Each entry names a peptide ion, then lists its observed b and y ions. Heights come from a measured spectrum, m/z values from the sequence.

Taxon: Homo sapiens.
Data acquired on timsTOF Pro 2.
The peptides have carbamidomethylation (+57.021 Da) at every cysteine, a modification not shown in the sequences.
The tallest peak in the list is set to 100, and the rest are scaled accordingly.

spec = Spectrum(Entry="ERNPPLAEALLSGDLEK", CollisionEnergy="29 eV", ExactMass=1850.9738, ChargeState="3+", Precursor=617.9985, masses=[297.653,381.206,389.239,389.714,400.194,437.748,454.235,473.266,489.754,497.247,537.787,546.296,561.288,602.838,648.320,707.383,761.404,778.421,874.488,907.463,945.525,978.500,1091.584], heights=[62,24,13,99,11,36,34,47,41,45,49,59,88,77,82,100,64,71,51,40,22,26,13], assignment=["b5++","y7++","y3","b7++","b3","y8++","b8++","y9++","b9++","b4","y10++","b10++","y5","b11++","y6","b6","y7","b7","y8","b8","y9","b9","b10"])

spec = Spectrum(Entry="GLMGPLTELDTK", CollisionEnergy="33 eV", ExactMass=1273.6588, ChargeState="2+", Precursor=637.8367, masses=[248.160,302.153,359.175,456.228,476.271,569.312,605.314,670.359,706.362,799.402,819.446,916.499,973.520,1104.561], heights=[57,58,55,48,52,56,49,35,100,43,14,60,62,44], assignment=["y2","b3","b4","b5","y4","b6","y5","b7","y6","b8","y7","y8","y9","y10"])

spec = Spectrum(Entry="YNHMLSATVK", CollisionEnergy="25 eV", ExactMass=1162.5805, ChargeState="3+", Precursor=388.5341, masses=[246.181,347.229,415.172,418.266,443.744,505.298,546.213,618.382,659.297,746.329,749.423], heights=[50,24,100,61,31,51,25,20,20,23,46], assignment=["y2","y3","b3","y4","y8++","y5","b4","y6","b5","b6","y7"])

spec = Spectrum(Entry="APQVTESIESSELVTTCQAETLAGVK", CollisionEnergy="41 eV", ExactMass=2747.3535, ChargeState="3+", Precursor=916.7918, masses=[297.156,303.203,374.240,396.224,487.324,497.272,538.774,588.372,589.298,626.314,639.822,689.356,713.346,717.414,745.898,788.451,810.419,826.430,916.510,955.473,1042.505,1076.541,1129.537,1177.588,1258.580,1278.636,1371.664,1377.704], heights=[68,100,49,40,52,36,71,58,10,75,79,49,43,19,49,59,37,24,20,57,50,21,39,26,10,12,26,23], assignment=["b3","y3","y4","b4","y5","b5","y10++","y6","y11++","b6","y12++","y13++","b7","y7","y14++","y8","y15++","b8","y9","b9","b10","y10","b11","y11","b12","y12","b13","y13"])

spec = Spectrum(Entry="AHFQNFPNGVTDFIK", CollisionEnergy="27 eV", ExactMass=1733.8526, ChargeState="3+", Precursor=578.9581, masses=[260.197,356.172,361.708,407.265,478.722,484.230,495.766,507.233,522.292,569.301,598.273,607.291,623.340,722.408,738.339,745.342,779.430,893.473,990.525,1013.459], heights=[48,44,35,58,58,31,82,38,35,47,91,40,100,17,41,58,33,10,24,37], assignment=["y2","b3","y6++","y3","b8++","b4","y9++","b9++","y4","y10++","b5","b11++","y5","y6","b13++","b6","y7","y8","y9","b9"])